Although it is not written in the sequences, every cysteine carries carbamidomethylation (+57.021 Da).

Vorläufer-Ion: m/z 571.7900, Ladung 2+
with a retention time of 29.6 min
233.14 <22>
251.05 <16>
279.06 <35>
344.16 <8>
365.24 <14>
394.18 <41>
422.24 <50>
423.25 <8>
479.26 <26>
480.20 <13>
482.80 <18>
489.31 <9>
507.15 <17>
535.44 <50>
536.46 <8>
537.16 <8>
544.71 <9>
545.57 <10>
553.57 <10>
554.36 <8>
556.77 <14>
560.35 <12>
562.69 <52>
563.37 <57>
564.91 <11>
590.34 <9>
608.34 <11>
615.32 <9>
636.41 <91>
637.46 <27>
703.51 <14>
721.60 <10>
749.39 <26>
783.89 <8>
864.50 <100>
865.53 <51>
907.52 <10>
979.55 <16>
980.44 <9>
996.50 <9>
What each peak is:
| m/z | ion |
|---|---|
| 365.24 | y3 +FAK |
| 422.24 | y4 +G |
| 535.44 | y5 +I |
| 636.41 | y6 +T |
| 749.39 | y7 +L |
| 864.50 | y8 +D |
| 979.55 | y9 +D |
| 279.06 | b2 +YD |
| 394.18 | b3 +D |
| 507.15 | b4 +L |
| 608.34 | b5 +T |
| 996.50 | b9 |
| 489.31 | b4-H2O |
| 590.34 | b5-H2O |
| 907.52 | b8-H2O |
| 251.05 | a2 |
| 479.26 | a4 |
| 562.69 | precursor-H2O(2+) |
| 423.25 | y4 M+1 |
| 536.46 | y5 M+1 |
| 637.46 | y6 M+1 |
| 865.53 | y8 M+1 |
| 980.44 | y9 M+1 |
Likeliest peptide: YDDLTIGFAK (99%)
Modifications: none | Calculated monoisotopic mass: 1141.5655 Da | Mass error: -0.1 ppm | Share of listed intensity explained: 74% | Observed mass: 1141.565 Da

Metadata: Sample origin: Eubacterium limosum. The sample: strain: ATCC 8486; genome: CP019962.1; material: cells; treatment: gamma-butyrobetaine as growth substrate; dose: 50 mM; medium: defined anaerobic low salt medium. The digestion used trypsin. Spectra from Orbitrap Fusion. Fragment masses are of low resolution, good to about 0.5 m/z.